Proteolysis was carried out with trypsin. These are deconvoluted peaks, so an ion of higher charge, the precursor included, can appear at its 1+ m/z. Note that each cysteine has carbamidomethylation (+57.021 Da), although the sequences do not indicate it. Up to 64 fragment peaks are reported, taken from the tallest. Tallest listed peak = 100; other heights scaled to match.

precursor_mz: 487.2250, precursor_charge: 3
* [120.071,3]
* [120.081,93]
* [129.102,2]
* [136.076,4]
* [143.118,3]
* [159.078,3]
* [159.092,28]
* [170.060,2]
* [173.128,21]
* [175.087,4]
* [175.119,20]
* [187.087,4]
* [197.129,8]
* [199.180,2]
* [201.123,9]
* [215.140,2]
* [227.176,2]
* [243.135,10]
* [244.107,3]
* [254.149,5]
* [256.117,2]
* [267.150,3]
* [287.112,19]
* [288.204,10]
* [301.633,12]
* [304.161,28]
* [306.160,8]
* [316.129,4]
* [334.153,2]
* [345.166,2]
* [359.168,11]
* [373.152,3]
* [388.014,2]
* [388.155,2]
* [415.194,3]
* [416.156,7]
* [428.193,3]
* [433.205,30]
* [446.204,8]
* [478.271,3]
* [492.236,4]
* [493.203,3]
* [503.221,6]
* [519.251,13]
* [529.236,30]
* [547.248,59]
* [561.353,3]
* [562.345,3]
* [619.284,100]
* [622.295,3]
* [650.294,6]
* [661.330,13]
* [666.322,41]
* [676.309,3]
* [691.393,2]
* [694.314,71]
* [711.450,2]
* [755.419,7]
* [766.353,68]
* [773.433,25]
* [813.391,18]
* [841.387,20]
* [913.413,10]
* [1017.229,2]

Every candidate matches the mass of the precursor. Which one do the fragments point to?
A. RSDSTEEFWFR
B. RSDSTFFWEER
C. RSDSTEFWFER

B
Matches among the b and y ions: 5 for A, 11 for B and 6 for C.

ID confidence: near certain
Annotation:
- 120.081: imm(F)
- 159.092: imm(W)
- 175.119: y1
- 301.633: y4-NH3++
- 304.161: y2
- 306.160: internal FW-CO
- 316.129: internal WE
- 334.153: internal FW
- 359.168: b3
- 415.194: y3-H2O
- 428.193: b4-H2O
- 433.205: y3
- 446.204: b4
- 519.251: a5
- 529.236: b5-H2O
- 547.248: b5
- 619.284: y4
- 666.322: a6
- 676.309: b6-H2O
- 694.314: b6
- 766.353: y5
- 813.391: a7
- 841.387: b7
- 913.413: y6